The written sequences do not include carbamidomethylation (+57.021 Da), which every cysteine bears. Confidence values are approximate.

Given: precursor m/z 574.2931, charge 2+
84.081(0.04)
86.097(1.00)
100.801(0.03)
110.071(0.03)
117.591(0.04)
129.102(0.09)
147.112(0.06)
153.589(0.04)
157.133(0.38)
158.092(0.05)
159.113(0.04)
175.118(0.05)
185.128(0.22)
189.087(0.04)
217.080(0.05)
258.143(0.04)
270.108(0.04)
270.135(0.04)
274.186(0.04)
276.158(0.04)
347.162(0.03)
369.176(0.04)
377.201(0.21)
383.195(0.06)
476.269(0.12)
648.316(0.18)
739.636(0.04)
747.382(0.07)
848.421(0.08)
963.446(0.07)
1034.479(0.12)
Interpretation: IADTVGDVTEK
Est. probability: 0.99
Other contenders: none
Theoretical neutral mass: 1146.5768 Da
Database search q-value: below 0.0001
Observed mass: 1146.572 Da
Fragment matches:
147.112 y1
276.158 y2
377.201 y3
476.269 y4
648.316 y6
747.382 y7
848.421 y8
963.446 y9
1034.479 y10
185.128 b2
129.102 y1-H2O
258.143 y2-H2O
383.195 b4-H2O
157.133 a2
189.087 int DT-CO
217.080 int DT
84.081 immonium K-NH3
86.097 immonium L/I

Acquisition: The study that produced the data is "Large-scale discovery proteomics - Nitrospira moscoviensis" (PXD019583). Sample species: Nitrospira moscoviensis. Recorded for this sample: run type: fraction series; strain: M-1; genome: NZ_CP011801.1; material: cells; medium: NOB mineral salts medium with nitrite; setting: membrane bioreactor, steady state; extract: soluble protein fraction, high pH reversed-phase fractionated; fraction: high pH fraction 8. Proteolysis: trypsin. Instrument = Q Exactive.